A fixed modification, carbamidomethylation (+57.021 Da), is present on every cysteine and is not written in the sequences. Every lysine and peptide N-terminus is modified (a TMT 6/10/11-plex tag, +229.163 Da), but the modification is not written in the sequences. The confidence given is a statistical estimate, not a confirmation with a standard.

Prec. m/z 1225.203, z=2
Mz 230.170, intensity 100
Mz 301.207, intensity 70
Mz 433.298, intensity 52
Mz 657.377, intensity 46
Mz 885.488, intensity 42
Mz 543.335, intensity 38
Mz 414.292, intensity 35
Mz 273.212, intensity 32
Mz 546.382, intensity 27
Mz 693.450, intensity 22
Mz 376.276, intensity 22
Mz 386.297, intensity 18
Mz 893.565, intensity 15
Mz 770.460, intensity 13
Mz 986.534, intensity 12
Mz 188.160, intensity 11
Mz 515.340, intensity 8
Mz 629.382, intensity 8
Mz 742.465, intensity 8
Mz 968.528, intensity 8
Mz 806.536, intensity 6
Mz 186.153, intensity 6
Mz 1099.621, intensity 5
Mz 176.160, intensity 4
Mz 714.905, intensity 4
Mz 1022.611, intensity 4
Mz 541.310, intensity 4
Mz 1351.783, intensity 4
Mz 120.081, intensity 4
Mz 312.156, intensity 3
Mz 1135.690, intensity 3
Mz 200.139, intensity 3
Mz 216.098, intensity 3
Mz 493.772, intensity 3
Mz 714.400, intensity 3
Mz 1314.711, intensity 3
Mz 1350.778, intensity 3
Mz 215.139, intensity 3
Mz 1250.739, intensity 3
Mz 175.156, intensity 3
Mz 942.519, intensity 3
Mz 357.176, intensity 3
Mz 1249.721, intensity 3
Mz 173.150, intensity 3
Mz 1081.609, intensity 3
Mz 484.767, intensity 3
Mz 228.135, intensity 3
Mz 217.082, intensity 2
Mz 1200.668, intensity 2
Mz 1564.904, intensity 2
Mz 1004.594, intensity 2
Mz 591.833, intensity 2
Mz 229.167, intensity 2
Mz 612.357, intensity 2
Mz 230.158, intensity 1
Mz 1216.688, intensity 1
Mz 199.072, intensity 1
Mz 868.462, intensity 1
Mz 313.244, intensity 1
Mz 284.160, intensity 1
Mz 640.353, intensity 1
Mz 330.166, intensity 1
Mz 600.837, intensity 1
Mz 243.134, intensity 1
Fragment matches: immonium F 120.081, int DT-H2O 199.072, int NI-CO 200.139, int TL 215.139, int TN 216.098, int DT 217.082, int NI 228.135, cleaved tag 230.170, int IE 243.134, a1 273.212, b1 301.207, int IDT-H2O 312.156, int IDT 330.166, int IEN 357.176, y1 376.276, a2 386.297, b2 414.292, y2 433.298, a3 515.340, b3 543.335, y3 546.382, a4 629.382, b4-NH3 640.353, b4 657.377, y4 693.450, a5 742.465, b5 770.460, y5 806.536, b6-NH3 868.462, b6 885.488, y6 893.565, b7-H2O 968.528, b7 986.534, y7-H2O 1004.594, y7 1022.611, b8-H2O 1081.609, b8 1099.621, y8 1135.690, b9 1200.668, precursor-NH3²⁺ 1216.688, b10 1314.711, y10 1350.778, y10 isotope 1351.783, y12 1564.904
Proposed peptide: AIENIDTLTNLESLFLGK
Confidence: high
PTMs: only the fixed ones | Chemical formula: C105[13C]8H187N23[15N]2O34 | Calculated monoisotopic mass: 2448.3881 Da | Matched intensity: 91% | Bond coverage: 17 of 17 | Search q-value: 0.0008 | Taxon: Mus musculus | Order taken from the database: none

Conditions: Sample organism: Mus musculus. Enzyme: trypsin. MS/MS on Q Exactive, fragmentation by HCD.